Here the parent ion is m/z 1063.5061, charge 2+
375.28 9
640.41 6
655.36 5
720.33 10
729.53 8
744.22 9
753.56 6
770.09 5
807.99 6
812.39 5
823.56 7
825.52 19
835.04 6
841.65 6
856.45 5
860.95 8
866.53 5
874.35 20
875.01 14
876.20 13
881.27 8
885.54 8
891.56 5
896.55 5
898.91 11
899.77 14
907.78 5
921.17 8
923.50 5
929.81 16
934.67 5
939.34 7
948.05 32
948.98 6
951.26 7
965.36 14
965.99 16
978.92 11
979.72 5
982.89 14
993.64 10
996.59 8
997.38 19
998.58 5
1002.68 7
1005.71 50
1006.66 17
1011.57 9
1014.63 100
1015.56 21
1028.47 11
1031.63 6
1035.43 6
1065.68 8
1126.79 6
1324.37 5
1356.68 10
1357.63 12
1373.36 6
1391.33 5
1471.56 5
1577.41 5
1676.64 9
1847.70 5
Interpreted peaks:
729.53,y6
1011.57,y8 +S(+79.97)D
1356.68,y11 +DET
978.92,y16^2
885.54,b8
993.64,y8-H2O
881.27,y15-H3PO4^2
921.17,y15-H2O^2
640.41,b6-NH3
753.56,b7-NH3
996.59,b9-H2O
997.38,b9-NH3
929.81,y16-H3PO4^2 or y15^2
998.58,b9-NH3 13C
Likeliest peptide: LGPQNFIDETS(+79.97)DIENLLK [0.80]; alternatively LGPQNFIDET(+79.97)SDIENLLK [0.10]
The peaks do not settle the modification site.
Protein: Ribosome biogenesis protein BMS1 homolog (BMS1, Q14692)
Protein's organism: Homo sapiens

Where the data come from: The sample originates from Homo sapiens. Experimental condition: strain: HEK293 SHP2 knockout; material: cells; genotype: wild-type SHP2; treatment: EGF; extract: global, PT66 phosphotyrosine antibody and PolyMAC enrichment. Digestion enzyme: trypsin. For these measurements the instrument was LTQ Orbitrap Velos and fragmentation was done by CID. Fragment tolerance: 0.5 m/z.